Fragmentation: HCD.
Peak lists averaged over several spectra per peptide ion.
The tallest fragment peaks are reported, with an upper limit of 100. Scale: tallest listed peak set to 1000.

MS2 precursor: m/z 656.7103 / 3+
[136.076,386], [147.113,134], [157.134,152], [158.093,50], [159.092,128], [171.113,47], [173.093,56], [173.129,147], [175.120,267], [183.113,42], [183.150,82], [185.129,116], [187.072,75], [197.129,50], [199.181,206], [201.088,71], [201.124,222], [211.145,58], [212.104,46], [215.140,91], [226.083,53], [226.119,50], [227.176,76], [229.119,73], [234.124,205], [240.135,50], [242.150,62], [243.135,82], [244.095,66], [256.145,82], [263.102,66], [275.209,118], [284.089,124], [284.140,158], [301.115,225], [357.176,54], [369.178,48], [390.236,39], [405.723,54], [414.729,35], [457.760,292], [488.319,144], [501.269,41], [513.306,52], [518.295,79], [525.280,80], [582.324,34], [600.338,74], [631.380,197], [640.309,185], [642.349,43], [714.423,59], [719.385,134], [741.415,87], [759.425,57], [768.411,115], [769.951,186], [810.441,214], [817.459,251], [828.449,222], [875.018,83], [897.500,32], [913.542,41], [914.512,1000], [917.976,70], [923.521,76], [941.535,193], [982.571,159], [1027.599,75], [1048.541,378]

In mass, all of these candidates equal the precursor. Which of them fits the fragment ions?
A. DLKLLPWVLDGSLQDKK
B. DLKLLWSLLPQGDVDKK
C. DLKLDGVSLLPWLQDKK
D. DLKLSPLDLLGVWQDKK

C - DLKLDGVSLLPWLQDKK.

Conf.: high
Matched peaks:
147.113: y1
275.209: y2
390.236: y3
518.295: y4
631.380: y5
817.459: y6
914.512: y7
457.760: y7^2
1027.599: y8
229.119: b2
642.349: b6
741.415: b7
828.449: b8
414.729: b8^2
941.535: b9
501.269: y4-NH3
810.441: b8-H2O
405.723: b8-H2O^2
923.521: b9-H2O
201.124: a2
913.542: a9
183.150: internal LP-CO
199.181: internal LL-CO
211.145: internal LP
227.176: internal LL
242.150: internal LQ
244.095: internal QD
256.145: internal PW-CO
284.140: internal PW
357.176: internal LQD
525.280: internal PWLQ
640.309: internal PWLQD
768.411: internal PWLQDK
159.092: W immonium